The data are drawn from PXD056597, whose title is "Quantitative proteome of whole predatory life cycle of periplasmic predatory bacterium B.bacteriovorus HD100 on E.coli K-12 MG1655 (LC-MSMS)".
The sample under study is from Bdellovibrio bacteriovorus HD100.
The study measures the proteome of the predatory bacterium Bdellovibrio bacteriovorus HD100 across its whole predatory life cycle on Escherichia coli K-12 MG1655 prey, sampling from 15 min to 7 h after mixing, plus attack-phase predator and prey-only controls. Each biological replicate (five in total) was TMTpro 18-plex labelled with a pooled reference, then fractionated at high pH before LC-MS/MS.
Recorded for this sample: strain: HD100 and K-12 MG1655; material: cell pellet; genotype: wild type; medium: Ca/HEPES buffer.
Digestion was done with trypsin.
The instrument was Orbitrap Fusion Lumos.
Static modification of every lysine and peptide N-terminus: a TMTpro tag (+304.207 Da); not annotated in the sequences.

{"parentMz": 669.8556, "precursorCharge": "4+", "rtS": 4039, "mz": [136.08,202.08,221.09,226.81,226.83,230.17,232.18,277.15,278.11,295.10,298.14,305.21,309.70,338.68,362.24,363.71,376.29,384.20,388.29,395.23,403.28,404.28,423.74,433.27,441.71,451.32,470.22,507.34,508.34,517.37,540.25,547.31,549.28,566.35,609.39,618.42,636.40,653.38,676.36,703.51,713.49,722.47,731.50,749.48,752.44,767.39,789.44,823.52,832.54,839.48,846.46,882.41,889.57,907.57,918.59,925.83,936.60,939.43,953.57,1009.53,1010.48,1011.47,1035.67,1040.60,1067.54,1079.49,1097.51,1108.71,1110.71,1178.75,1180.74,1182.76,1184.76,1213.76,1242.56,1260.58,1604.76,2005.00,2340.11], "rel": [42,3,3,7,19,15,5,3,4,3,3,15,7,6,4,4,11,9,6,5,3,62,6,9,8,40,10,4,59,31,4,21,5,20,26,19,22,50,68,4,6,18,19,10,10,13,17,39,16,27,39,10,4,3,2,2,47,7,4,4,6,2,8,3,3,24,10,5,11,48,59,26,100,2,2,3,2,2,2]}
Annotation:
y1 +K: 451.32
y2 +D: 566.35
y3 +S: 653.38
y4 +V: 752.44
y5 +S: 839.48
b1 +G: 362.24
b2 +A: 433.27
b3 +N: 547.31
b4 +E: 676.36
b5 +I: 789.44
b6 +G: 846.46
b7 +Y: 1009.53
GYG internal: 278.11
imm. Y: 136.08
cleaved tag: 305.21
Peptide matches: {"GANEIGYGAADTVNSISVSDK": "high"}
Elemental formula: C102[13C]14H188N26[15N]4O41 | Theoretical neutral mass: 2675.3899 Da | Error: +1.3 ppm | Bond coverage: 12 of 20 | Protein match: Porin (Bd0425, Q6MQN6) | Protein positions: 282-302 | Neutral mass: 2675.393 Da | Order not fixed by the main ion series: G8-I16
Probable co-eluting peptide: DEFADGASYLQGK/3 at m/z 670.35, with y2 508.34, b2 549.28, y3 636.40, y4 749.48, b4 767.39, b5 882.41, b6 939.43, b8 1097.51